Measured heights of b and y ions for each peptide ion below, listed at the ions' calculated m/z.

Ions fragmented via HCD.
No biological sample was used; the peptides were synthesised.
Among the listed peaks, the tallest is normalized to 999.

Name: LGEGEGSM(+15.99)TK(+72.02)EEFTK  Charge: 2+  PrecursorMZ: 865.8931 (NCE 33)
147.113	740	y1
171.113	852	b2
248.160	855	y2
300.155	383	b3
357.177	181	b4
395.229	836	y3
486.219	91	b5
524.271	782	y4
653.314	735	y5
716.319	109	y12^2+
853.430	733	y6
954.478	919	y7
1101.513	327	y8
1188.545	380	y9
1245.567	999	y10
1374.609	129	y11
1431.631	354	y12

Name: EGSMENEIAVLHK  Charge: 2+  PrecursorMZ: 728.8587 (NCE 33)
147.113	999	y1
187.071	159	b2
274.103	231	b3
284.172	360	y2
397.256	347	y3
496.324	119	y4
567.361	265	y5
680.445	126	y6
809.488	86	y7
923.531	143	y8

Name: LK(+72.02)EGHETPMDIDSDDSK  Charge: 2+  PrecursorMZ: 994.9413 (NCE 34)
147.113	668	y1
234.145	354	y2
314.207	133	b2
349.172	119	y3
551.231	133	y5
637.330	142	b5
666.258	999	y6
766.373	196	b6
779.342	108	y7
867.421	251	b7
1122.462	326	y10
1210.541	262	b10
1223.510	195	y11
1755.738	113	b15

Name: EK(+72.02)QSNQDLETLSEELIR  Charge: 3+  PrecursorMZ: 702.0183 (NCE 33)
175.119	999	y1
288.203	139	y2
530.330	194	y4
659.372	214	y5
746.404	860	y6
859.488	240	y7
902.385	233	b7
960.536	346	y8
1089.579	425	y9